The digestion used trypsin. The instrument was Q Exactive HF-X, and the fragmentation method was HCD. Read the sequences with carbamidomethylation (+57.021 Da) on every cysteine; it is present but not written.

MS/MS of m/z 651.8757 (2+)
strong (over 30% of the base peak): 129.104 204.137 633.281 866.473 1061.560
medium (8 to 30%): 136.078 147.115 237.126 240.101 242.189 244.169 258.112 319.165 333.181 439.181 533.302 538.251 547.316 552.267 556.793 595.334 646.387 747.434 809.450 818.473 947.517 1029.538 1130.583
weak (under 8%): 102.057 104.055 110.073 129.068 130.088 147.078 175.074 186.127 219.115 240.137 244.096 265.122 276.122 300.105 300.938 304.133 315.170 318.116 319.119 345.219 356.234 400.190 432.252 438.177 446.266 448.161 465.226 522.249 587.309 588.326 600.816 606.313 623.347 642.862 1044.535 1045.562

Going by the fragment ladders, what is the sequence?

The neutral mass is 1301.737 Da for the 2+ precursor at m/z 651.8757.

y series, C-terminal residue first, counted from water plus a proton (19.018):
y1 147.115: +128.097 = K
y2 204.137: +57.022 = G
y3 319.165: +115.028 = D
y4 432.252: +113.087 = L/I
y5 533.302: +101.050 = T
y6 646.387: +113.085 = L/I
y7 747.434: +101.047 = T
y8 818.473: +71.039 = A
y9 947.517: +129.044 = E
y10 1061.560: +114.043 = N
Last y ion to MH+: 241.18 = a mass that would fit K + L/I

b series, read from the N-terminus, starting from a proton (1.007):
b2 242.189: +241.182 = a mass that would fit K + L/I
b3 356.234: +114.045 = N

Partial sequence: [241.182 Da]NEATLTLDGK. Read L as L or I.

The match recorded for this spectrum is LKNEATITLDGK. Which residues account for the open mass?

LK accounts for the 241.182 gap (calc. 241.179).
Total: 1301.719 Da calculated, 1301.737 Da from the precursor.

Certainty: very strong, 99%
What each peak is: immonium E = 102.057, y1-H2O = 129.104, y1-NH3 = 130.088, y1 = 147.115, y2-H2O = 186.127, y2 = 204.137, b2 = 242.189, y3 = 319.165, b3 = 356.234, y4 = 432.252, y5 = 533.302, y11 2+ = 595.334, y6 = 646.387, y7 = 747.434, y8 = 818.473, y9 = 947.517, y10-NH3 = 1044.535, y10 = 1061.560
Probable co-eluting peptide: SSTYGYVTTTPK, charge 2, m/z 652.83; its peaks: b2 = 175.074, y2 = 244.169, b3 = 276.122, y3 = 345.219, y4 = 446.266, y5 = 547.316, y7 = 809.450, y8 = 866.473, y9 = 1029.538, y10 = 1130.583